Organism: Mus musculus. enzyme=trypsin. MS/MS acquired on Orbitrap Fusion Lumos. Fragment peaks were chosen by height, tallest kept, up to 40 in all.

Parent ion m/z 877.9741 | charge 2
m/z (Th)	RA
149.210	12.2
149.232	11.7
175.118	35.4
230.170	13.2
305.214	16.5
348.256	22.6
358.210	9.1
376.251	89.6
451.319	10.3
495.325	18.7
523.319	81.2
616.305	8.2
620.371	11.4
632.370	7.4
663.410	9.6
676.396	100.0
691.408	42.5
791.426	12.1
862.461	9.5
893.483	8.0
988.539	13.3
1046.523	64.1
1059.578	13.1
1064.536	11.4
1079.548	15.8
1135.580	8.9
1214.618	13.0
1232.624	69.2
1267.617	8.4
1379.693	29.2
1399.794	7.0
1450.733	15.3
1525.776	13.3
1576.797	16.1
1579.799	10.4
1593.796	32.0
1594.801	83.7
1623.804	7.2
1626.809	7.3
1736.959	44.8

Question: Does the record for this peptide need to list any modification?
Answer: Yes, specifically a TMTpro tag on the N-terminus and oxidation on W5.

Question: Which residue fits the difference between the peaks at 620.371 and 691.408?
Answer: The peaks are 71.037 apart, matching alanine (A) with residue mass 71.037.

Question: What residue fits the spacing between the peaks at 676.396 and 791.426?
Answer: The two peaks differ by 115.030; this matches aspartate (D), residue mass 115.027.

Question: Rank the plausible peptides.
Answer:
- [TMTpro]-AFPAW[Oxidation]ADTSILSR: good

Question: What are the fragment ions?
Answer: 676.396 -> y6 | 376.251 -> b1 | 523.319 -> b2 | 1232.624 -> y11 | 1046.523 -> y9-H2O | 691.408 -> b4 | 175.118 -> y1 | 1379.693 -> y12 | 348.256 -> a1 | 495.325 -> a2 | 305.214 -> intact tag | 1079.548 -> b7 | 1214.618 -> y11-H2O | 791.426 -> y7 | 1064.536 -> y9 | 620.371 -> b3 | 663.410 -> a4 | 862.461 -> y8 | 358.210 -> y3-NH3 | 1135.580 -> y10 | 1267.617 -> b9 | 893.483 -> b5

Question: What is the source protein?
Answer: Methylmalonate-semialdehyde/malonate-semialdehyde dehydrogenase [acylating], mitochondrial (Aldh6a1, Q9EQ20), residues 89 to 101.

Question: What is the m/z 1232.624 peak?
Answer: Ion: y11. m/z: 1232.624. Corresponds to the last 11 residues (PAWADTSILSR), charge 1+.